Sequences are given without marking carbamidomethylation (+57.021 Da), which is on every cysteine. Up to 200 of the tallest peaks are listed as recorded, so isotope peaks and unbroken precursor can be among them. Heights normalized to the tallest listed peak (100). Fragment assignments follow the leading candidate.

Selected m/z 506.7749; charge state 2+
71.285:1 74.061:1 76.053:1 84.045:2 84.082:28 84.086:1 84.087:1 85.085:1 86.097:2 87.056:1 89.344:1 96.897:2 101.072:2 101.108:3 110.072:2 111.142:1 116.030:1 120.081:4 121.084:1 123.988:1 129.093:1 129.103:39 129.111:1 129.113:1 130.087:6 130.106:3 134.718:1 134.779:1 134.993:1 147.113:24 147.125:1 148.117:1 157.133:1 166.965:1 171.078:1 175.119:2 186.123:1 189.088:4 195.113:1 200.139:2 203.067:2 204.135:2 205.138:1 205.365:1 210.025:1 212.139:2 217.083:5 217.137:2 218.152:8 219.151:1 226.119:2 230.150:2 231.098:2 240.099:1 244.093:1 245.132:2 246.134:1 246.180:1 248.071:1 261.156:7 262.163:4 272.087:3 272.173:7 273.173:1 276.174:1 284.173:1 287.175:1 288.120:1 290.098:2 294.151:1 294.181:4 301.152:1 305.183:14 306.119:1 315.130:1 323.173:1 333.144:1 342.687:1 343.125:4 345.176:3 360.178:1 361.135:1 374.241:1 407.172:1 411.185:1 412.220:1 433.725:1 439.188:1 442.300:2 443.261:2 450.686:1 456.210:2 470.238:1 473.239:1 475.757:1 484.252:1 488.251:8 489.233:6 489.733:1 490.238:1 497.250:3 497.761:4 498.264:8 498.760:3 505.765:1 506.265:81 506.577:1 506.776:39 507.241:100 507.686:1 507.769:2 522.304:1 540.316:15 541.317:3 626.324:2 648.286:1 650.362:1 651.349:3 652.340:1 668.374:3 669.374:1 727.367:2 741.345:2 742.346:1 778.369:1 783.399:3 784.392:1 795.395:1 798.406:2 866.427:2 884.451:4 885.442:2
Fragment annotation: 147.113 (y1 +K) | 218.152 (y2 +A) | 443.261 (y4 +PQ) | 540.316 (y5 +P) | 668.374 (y6 +Q) | 783.399 (y7 +D) | 884.451 (y8 +T) | 230.150 (b2 +KT) | 345.176 (b3 +D) | 473.239 (b4 +Q) | 795.395 (b7 +PPQ) | 866.427 (b8 +A) | 433.725 (b8^2+) | 129.103 (y1-H2O) | 130.087 (y1-NH3) | 200.139 (y2-H2O) | 651.349 (y6-NH3) | 212.139 (b2-H2O) | 456.210 (b4-NH3) | 778.369 (b7-NH3) | 101.108 (a1) | 497.761 (prec-H2O^2+) | 498.264 (prec-NH3^2+) | 506.776 (prec^2+) | 323.173 (int QPP) | 74.061 (T immonium) | 84.045 (Q-NH3 immonium) | 84.082 (K-NH3 immonium) | 101.072 (Q immonium) | 85.085 (K-NH3 immonium isotope) | 148.117 (y1 isotope) | 541.317 (y5 isotope) | 669.374 (y6 isotope)
Shortlist:
* KTDQPPQAK: secure
Modifications: none | Formula: C43H73N13O15 | Calculated mass: 1011.5349 Da | Error: +0.3 ppm | Matched intensity: 40% | Backbone bonds with an ion: 7 of 8 | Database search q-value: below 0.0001 | Protein: Heat shock 70 kDa protein 4 (Hspa4, Q61316) | Location: 562-570 | Taxon: Mus musculus | Measured neutral mass: 1011.535 Da | Order not shown by the fragments: P6-Q7

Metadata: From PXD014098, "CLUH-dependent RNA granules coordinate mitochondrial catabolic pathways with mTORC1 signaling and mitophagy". In terms of species, the sample is from Mus musculus. The study asks how the mRNA-binding protein CLUH organises mitochondrial metabolism in liver cells in response to nutrients. Label-free proteomics compared primary hepatocytes from liver-specific Cluh knockout mice and wild-type littermates, under basal glucose-rich medium and after 2 h of HBSS starvation. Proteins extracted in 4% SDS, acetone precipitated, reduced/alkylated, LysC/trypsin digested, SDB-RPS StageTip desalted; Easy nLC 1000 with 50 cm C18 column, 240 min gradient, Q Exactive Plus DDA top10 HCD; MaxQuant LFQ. Sample details: material: primary hepatocytes; genotype: liver-specific Cluh knockout. Protease: trypsin. Fragmentation by HCD.